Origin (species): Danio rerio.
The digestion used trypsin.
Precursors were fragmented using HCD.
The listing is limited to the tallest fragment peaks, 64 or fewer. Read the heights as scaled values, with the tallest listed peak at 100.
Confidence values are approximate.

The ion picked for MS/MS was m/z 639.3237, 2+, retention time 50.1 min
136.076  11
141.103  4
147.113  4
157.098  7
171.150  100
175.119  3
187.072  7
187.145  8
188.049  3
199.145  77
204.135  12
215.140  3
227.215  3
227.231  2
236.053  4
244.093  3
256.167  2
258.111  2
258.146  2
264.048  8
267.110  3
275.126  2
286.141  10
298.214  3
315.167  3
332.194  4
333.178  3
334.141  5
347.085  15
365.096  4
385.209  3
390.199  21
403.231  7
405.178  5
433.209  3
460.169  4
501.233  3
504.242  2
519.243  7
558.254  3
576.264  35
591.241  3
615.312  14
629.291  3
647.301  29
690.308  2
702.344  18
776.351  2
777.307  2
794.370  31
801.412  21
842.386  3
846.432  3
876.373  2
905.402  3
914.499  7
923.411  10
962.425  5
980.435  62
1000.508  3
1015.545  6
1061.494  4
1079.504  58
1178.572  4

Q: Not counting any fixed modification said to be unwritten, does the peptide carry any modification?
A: No reportable modification.

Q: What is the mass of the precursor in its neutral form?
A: The calculation (m/z − 1.00728) × 2 returns 1276.633 Da.

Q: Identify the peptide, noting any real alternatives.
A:
* VVVGEFAGEGEGK, probability 0.99

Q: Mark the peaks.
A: 171.150: a2, 199.145: b2, 980.435: y10, 1079.504: y11, 576.264: y6, 794.370: y8, 647.301: y7, 390.199: y4, 204.135: y2, 923.411: y9, 286.141: internal VGE, 157.098: internal VG, 519.243: y5, 187.072: internal GE, 405.178: internal GEFA, 334.141: internal GEF, 962.425: y10-H2O, 1178.572: y12, 1061.494: y11-H2O, 147.113: y1, 385.209: internal VVGE, 298.214: b3, 905.402: y9-H2O, 433.209: internal VGEF, 244.093: internal GEG, 315.167: y3-H2O, 333.178: y3, 558.254: y6-H2O, 629.291: y7-H2O, 501.233: y5-H2O, 256.167: internal VVG, 258.111: internal AGE